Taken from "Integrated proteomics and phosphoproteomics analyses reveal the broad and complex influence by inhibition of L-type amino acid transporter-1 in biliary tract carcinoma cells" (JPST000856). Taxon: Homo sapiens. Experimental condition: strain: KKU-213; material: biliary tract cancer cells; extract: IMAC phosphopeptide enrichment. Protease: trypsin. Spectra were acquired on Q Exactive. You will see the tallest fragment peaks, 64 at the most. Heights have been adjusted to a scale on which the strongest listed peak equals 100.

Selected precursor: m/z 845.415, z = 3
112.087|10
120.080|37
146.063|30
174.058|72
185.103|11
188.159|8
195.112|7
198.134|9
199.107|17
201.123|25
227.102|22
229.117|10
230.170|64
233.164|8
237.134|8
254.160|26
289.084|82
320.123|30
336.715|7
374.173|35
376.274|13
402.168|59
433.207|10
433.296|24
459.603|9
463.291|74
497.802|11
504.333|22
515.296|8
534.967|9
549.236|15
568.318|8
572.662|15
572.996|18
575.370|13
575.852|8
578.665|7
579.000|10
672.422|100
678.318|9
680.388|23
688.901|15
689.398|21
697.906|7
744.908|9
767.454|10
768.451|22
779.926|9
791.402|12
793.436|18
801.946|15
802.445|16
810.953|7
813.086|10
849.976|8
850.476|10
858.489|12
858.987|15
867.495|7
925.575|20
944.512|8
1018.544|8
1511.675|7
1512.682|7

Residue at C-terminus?
K, that is, lysine.

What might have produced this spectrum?
(ac)-MDLFGDLPEPERS(ph)PRPAAGK(tmt) - 0.99

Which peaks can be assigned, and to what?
[(376.27, "y1"), (433.30, "y2"), (504.33, "y3"), (575.37, "y4"), (672.42, "y5"), (336.72, "y5^2"), (925.58, "y7"), (463.29, "y7^2"), (174.06, "b1"), (289.08, "b2"), (402.17, "b3"), (549.24, "b4"), (497.80, "y8-98^2"), (575.85, "y9-98^2"), (688.90, "y11-98^2"), (801.95, "y13-98^2"), (858.49, "y14-98^2"), (944.51, "y16-98^2"), (1511.68, "b13-98"), (146.06, "a1"), (374.17, "a3"), (199.11, "int. PE-28"), (201.12, "int. DL-28"), (227.10, "int. PE"), (229.12, "int. DL"), (254.16, "int. PR"), (320.12, "int. FGD"), (433.21, "int. DLFG"), (112.09, "immonium R-17"), (120.08, "immonium F"), (230.17, "intact tag"), (689.40, "y11-98^2 13C"), (802.45, "y13-98^2 13C"), (858.99, "y14-98^2 13C"), (1512.68, "b13-98 13C")]

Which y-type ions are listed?
y1, y2, y3, y4, y5 and y7.

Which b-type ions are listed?
b1, b2, b3 and b4.

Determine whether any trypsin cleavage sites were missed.
1 altogether: after R12.